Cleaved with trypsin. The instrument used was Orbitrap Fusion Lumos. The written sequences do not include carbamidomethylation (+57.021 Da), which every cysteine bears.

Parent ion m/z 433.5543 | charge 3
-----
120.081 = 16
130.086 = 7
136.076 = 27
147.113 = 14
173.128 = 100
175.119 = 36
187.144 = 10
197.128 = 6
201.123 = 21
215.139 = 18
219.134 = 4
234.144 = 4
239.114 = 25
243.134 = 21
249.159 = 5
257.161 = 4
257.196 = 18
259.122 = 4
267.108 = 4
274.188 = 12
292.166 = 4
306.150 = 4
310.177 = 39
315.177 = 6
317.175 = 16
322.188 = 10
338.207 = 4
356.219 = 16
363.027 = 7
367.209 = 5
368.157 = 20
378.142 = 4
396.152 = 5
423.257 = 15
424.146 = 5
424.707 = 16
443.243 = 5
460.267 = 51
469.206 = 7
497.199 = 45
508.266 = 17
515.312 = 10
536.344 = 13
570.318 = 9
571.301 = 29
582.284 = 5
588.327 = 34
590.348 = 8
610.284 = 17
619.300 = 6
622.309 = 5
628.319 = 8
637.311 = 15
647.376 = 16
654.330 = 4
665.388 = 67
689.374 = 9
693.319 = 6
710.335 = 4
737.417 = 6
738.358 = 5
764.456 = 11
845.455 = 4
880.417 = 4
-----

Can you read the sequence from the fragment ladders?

A neutral mass of 1297.641 Da follows from the precursor at m/z 433.5543 with charge 3+.

In the y series, reading runs from the C-terminus and begins at water plus a proton (19.018):
y1 175.119: +156.101 = R
y2 274.188: +99.069 = V
y3 460.267: +186.079 = W
y4 588.327: +128.060 = Q
y5 689.374: +101.047 = T
The whole peptide (MH+) lies 609.27 above the last y ion, matching a gap of unknown composition

b ions: N-terminus first, starting mass one proton (1.007):
b2 239.114: +238.107 = a gap consistent with H + T
b3 368.157: +129.043 = E
b4 497.199: +129.042 = E
b5 610.284: +113.085 = L/I

Sequence with mass gaps: <gap 238.107>EELTQWVR. L stands for leucine or isoleucine, which have the same mass.

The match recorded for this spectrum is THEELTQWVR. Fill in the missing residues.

238.107 Da is TH, whose residues add up to 238.107.
Whole peptide: calculated 1297.641 Da, measured 1297.641.

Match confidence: firm, 99%
Identified fragments: y1 = 175.119, b2 = 239.114, y2-17 = 257.161, y2 = 274.188, b3 = 368.157, int HEE-18 = 378.142, int HEE = 396.152, y3-17 = 443.243, y3 = 460.267, a4 = 469.206, b4 = 497.199, y4-18 = 570.318, y4-17 = 571.301, y4 = 588.327, b5 = 610.284, y5 = 689.374, b6-18 = 693.319